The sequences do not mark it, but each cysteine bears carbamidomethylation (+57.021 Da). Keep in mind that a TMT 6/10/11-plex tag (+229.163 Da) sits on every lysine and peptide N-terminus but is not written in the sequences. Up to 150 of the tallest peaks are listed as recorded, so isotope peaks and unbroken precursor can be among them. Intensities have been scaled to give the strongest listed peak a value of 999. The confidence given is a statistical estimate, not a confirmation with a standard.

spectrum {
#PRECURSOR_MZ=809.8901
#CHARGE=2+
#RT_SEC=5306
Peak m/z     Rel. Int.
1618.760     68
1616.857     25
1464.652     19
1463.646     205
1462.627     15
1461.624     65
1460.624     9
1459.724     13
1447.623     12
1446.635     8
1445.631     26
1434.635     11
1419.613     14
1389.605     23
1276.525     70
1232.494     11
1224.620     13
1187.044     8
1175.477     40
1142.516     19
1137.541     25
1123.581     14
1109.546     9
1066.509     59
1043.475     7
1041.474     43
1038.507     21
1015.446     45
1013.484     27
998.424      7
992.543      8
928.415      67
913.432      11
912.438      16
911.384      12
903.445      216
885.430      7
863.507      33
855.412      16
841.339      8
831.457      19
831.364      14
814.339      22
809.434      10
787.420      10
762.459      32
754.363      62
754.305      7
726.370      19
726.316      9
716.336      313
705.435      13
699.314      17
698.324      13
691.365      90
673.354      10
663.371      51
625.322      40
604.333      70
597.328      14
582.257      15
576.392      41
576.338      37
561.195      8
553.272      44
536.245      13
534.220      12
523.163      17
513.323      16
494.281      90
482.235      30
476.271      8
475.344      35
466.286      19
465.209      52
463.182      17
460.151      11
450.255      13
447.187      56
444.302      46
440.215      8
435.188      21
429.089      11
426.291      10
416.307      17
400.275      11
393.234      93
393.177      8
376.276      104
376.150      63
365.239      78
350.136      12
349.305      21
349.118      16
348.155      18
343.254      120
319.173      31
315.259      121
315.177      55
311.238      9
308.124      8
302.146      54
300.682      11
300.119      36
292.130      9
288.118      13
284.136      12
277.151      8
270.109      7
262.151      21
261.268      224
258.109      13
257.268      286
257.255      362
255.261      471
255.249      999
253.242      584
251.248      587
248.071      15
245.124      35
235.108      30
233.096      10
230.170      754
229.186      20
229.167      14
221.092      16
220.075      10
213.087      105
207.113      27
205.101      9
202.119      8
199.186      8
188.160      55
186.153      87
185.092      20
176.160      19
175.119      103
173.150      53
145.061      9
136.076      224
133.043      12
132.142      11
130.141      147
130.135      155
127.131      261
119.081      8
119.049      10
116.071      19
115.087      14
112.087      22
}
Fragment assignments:
- y1 +R, 175.119
- y2 +S, 262.151
- y3 +G, 319.173
- y4 +Y, 482.235
- y5 +A, 553.272
- y6 +Y, 716.336
- y7 +D, 831.364
- y8 +P, 928.415
- y9 +S, 1015.446
- y10 +C, 1175.477
- y11 +T, 1276.525
- b1 +L, 343.254
- b2 +T, 444.302
- b3 +C, 604.333
- b4 +S, 691.365
- b6 +PD, 903.445
- b7 +Y, 1066.509
- b8 +A, 1137.541
- y2-NH3, 245.124
- y3-NH3, 302.146
- y4-NH3, 465.209
- y5-NH3, 536.245
- y6-H2O, 698.324
- y6-NH3, 699.314
- y7-NH3, 814.339
- y8-NH3, 911.384
- y9-NH3, 998.424
- b2-H2O, 426.291
- b4-H2O, 673.354
- b6-H2O, 885.430
- a1, 315.259
- a2, 416.307
- a3, 576.338
- a4, 663.371
- a7, 1038.507
- a8, 1109.546
- int AYG, 292.130
- int SPD, 300.119
- int YGS, 308.124
- int TCS, 349.118
- int DYA, 350.136
- int PDY, 376.150
- int PDYA, 447.187
- int CSPD, 460.151
- int SPDY, 463.182
- imm R-NH3, 112.087
- imm C(cam), 133.043
- imm Y, 136.076
- whole tag, 230.170
- reporter ion, 127.131
- reporter ion, 130.135
- reporter ion, 130.141
Candidate peptides: {"LTCSPDYAYGSR": "confident, 99%"}
Theoretical neutral mass: 1617.7660 Da
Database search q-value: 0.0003
Protein's organism: Cyprinodon variegatus
Measured neutral mass: 1617.766 Da

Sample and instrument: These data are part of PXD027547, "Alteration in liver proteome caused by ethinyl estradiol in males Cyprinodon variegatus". Sample organism: Cyprinodon variegatus. Conditions of this sample: run type: fraction series; material: liver; sex: male; TMT mix: 5 ethinyl estradiol 100 ng/L pools and 5 solvent control (DMSO) pools; time: 7 days exposure. The digestion used trypsin. Spectra from LTQ Orbitrap Elite.